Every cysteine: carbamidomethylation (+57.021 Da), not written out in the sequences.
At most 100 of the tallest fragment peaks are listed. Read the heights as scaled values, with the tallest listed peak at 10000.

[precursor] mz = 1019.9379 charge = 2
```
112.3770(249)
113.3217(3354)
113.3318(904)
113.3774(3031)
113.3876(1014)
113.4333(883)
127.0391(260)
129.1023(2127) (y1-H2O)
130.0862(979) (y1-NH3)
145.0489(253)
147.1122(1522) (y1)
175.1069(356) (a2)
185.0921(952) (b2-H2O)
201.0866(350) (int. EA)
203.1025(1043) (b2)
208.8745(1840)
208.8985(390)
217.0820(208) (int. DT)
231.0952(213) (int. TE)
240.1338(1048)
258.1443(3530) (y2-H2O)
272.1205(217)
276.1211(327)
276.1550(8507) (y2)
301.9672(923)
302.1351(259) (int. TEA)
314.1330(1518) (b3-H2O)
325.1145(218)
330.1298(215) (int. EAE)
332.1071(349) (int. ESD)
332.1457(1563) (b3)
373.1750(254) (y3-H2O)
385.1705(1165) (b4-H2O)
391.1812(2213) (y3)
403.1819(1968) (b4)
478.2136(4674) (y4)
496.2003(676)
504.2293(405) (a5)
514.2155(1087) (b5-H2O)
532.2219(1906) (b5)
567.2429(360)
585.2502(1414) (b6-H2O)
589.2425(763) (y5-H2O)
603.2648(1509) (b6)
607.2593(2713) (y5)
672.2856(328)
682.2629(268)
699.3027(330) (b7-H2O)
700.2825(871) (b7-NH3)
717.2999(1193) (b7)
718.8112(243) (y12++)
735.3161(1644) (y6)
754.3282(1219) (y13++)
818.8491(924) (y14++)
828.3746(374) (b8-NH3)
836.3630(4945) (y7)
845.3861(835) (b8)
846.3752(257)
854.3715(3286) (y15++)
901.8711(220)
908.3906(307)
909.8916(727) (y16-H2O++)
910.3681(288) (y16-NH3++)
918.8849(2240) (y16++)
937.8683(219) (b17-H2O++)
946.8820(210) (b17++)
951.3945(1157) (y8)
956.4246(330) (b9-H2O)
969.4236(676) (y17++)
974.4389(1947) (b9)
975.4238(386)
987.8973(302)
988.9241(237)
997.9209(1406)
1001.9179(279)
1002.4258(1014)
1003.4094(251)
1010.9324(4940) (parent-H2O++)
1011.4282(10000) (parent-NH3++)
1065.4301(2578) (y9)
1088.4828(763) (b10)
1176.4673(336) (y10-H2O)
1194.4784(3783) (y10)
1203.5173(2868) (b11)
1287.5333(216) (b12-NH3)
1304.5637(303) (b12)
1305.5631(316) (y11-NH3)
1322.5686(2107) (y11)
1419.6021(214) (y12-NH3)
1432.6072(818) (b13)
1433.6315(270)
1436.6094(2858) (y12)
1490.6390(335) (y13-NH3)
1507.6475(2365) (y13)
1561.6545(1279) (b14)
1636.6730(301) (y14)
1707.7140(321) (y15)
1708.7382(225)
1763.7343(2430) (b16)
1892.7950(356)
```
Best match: TTEAEANKENDTQESDEK, high
PTMs: none
Chemical formula: C79H127N23O40
Calculated monoisotopic mass: 2037.8611 Da
Error: +0.1 ppm
Explained intensity: 83%
Bonds covered: 17 of 17
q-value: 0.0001

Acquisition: Sample from Arabidopsis thaliana. Atlas of the proteome and phosphoproteome of 30 tissues of Arabidopsis thaliana Col-0, with protein complex profiling by size-exclusion chromatography in leaf, flower and root, and a seed protein chase experiment with cycloheximide or MG132 over 8 to 24 h. Each sample was deeply fractionated offline, so runs are fractions of samples. Recorded for this sample: strain: Columbia-0; genotype: wild type. Digestion was done with trypsin. MS/MS on Q Exactive HF, fragmentation by HCD.